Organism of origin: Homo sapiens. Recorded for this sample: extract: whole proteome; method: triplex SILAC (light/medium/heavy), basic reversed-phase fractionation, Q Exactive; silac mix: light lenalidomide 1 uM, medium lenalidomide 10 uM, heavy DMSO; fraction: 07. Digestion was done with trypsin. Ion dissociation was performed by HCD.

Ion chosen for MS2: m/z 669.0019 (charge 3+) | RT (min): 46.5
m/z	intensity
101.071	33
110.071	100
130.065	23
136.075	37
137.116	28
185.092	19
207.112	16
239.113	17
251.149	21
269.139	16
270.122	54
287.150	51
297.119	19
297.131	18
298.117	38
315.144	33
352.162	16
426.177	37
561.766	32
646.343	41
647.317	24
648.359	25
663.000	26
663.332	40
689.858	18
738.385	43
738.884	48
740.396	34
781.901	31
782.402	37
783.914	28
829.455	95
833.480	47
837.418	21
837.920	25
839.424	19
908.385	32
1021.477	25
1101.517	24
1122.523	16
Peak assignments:
ion	m/z
Imm-H	110.071
y7+	829.455
a2+	287.150
y13++ 13C	738.884
y13++	738.385
y11++	646.343
parent-NH3+++	663.332
b2-NH3+	298.117
Imm-Y	136.075
y14++ 13C	782.402
b3-NH3+	426.177
a1+	101.071
b2+	315.144
b8-H2O+	908.385
y14++	781.901
parent-H2O+++	663.000
b9-H2O+	1021.477
y15-NH3++ 13C	837.920
int. PSPDLH	647.317
int. LH	251.149
y15-NH3++	837.418
int. SP	185.092
b2-H2O+	297.131
y12++	689.858
Call: QWQSPSPDLHPTIYHAK, 0.90
Formula: C92H133N25O26
Theoretical neutral mass: 2003.9854 Da
Explained intensity: 68%
Bonds covered: 6 of 16